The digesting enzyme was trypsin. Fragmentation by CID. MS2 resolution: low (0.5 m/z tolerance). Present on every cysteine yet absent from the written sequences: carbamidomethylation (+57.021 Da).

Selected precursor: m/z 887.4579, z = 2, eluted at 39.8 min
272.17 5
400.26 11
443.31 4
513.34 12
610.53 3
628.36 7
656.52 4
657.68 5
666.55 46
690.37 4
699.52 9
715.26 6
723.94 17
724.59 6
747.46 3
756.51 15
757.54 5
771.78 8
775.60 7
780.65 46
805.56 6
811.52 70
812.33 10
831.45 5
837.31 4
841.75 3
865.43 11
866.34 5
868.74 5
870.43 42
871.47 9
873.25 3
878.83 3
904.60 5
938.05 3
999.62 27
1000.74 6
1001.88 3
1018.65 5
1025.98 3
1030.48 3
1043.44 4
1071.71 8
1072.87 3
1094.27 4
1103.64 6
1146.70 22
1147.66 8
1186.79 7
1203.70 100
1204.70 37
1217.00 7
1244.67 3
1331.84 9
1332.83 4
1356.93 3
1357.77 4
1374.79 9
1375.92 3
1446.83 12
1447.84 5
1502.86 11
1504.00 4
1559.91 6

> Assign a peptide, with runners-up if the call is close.
TIIDKGFENGWIQPR
Assignment confidence: 99%

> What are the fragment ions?
y2 (272.17), y3 (400.26), b4 (443.31), y4 (513.34), b6-H2O (610.53), b6 (628.36), y11++ (666.55), y5 (699.52), y12++ (723.94), y6 (756.51), y13-H2O++ (771.78), b7 (775.60), y13++ (780.65), y7 (870.43), y7 M+1 (871.47), b8 (904.60), y8 (999.62), b9 (1018.65), y9 (1146.70), y9 M+1 (1147.66), y10 (1203.70), y10 M+1 (1204.70), b11-NH3 (1244.67), y11 (1331.84), y11 M+1 (1332.83), b12-H2O (1356.93), b12-NH3 (1357.77), b12 (1374.79), b12 M+1 (1375.92), y12 (1446.83), y12 M+1 (1447.84), b13 (1502.86), b13 M+1 (1504.00), y13 (1559.91)

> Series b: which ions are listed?
b4, b6, b7, b8, b9, b12 and b13.